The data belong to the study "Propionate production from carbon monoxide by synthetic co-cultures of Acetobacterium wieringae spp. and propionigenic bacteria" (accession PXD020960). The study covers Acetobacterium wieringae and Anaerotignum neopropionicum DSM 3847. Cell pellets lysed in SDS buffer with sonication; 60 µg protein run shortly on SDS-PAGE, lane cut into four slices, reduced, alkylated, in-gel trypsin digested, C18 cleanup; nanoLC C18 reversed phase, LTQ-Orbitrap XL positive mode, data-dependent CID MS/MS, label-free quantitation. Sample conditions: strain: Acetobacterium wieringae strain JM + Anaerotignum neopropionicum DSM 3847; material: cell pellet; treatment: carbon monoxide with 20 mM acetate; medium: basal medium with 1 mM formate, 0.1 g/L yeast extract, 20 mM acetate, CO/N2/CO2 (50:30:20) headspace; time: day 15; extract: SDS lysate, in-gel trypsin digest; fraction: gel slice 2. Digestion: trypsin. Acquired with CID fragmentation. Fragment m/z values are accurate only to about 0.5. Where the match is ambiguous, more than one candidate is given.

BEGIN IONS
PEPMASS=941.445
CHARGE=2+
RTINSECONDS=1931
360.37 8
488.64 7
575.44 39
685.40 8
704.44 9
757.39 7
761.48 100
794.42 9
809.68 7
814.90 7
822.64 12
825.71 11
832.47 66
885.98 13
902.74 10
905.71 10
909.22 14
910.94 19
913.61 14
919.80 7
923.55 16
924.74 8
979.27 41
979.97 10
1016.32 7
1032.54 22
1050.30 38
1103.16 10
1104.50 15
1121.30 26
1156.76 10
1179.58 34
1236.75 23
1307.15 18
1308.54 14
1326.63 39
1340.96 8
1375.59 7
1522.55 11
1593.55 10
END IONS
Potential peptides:
1. TLNNLM(+15.99)EAFAGESQANR (prob. 99%)
Modified residues: oxidation on M6; Formula: C77H124N24O29S; Theoretical neutral mass: 1880.8687 Da; Intensity explained: 64%; Bond coverage: 9 of 16; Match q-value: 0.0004
Fragment ions: 360.37 [y3 +ANR]; 575.44 [y5 +SQ]; 704.44 [y6 +E]; 761.48 [y7 +G]; 979.27 [y9 +FA]; 1050.30 [y10 +A]; 1179.58 [y11 +E]; 1326.63 [y12 +M(+15.99)]; 1121.30 [b10]; 1522.55 [b14]; 1593.55 [b15 +A]; 1308.54 [y12-H2O]; 685.40 [b6-H2O]; 1104.50 [b10-NH3]; 832.47 [y8 or b7]; 1032.54 [b9-H2O or y10-H2O]